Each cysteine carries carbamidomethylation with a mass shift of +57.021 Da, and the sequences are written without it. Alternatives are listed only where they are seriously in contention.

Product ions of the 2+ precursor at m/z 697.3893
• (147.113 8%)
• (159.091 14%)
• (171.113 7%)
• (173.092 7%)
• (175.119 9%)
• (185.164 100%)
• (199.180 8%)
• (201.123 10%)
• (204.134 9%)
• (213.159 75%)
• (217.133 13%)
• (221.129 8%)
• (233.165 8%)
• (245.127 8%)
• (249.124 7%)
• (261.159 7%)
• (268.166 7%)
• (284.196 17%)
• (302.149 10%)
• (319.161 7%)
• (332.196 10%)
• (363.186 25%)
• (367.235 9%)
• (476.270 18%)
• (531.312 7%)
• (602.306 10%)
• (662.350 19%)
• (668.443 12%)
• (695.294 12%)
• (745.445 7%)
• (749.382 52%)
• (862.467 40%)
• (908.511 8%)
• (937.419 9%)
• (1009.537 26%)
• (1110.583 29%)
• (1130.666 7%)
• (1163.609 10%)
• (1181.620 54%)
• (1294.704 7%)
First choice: VLATFISWLSEK (firm)
Mods: none
Monoisotopic mass: 1392.7653 Da
Precursor error: -0.9 ppm
Bonds covered: 10 of 11
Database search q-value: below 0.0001
Source protein: Uncharacterized AAA domain-containing protein ycf46 (ycf46, Q5D708)
Protein positions: 346-357
Organism: Phaeodactylum tricornutum
Measured neutral mass: 1392.764 Da
Order taken from the database: S10-E11
Annotated peaks: 185.164 a2 | 213.159 b2 | 1181.620 y10 | 749.382 y6 | 862.467 y7 | 1110.583 y9 | 1009.537 y8 | 363.186 y3 | 662.350 y5 | 476.270 y4 | 284.196 b3 | 159.091 imm. W | 201.123 int(IS) | 1163.609 y10-H2O | 367.235 b4-H2O | 233.165 int(FI-CO) | 147.113 y1 | 221.129 int(TF-CO) | 1294.704 y11 | 249.124 int(TF) | 173.092 int(AT) | 261.159 int(FI)
Likely also present: VHLDDDLEPFYTILVDGK/3 at m/z 697.02, with 204.134 y2 | 319.161 y3 | 531.312 y5 | 695.294 b6 | 745.445 y7 | 908.511 y8 | 937.419 b8

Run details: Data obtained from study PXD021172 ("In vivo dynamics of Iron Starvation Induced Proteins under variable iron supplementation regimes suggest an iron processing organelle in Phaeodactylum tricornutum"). The specimen is from Phaeodactylum tricornutum. Sample conditions: material: cells. The protease used was trypsin. The mass spectrometer used for acquisition was Q Exactive Plus.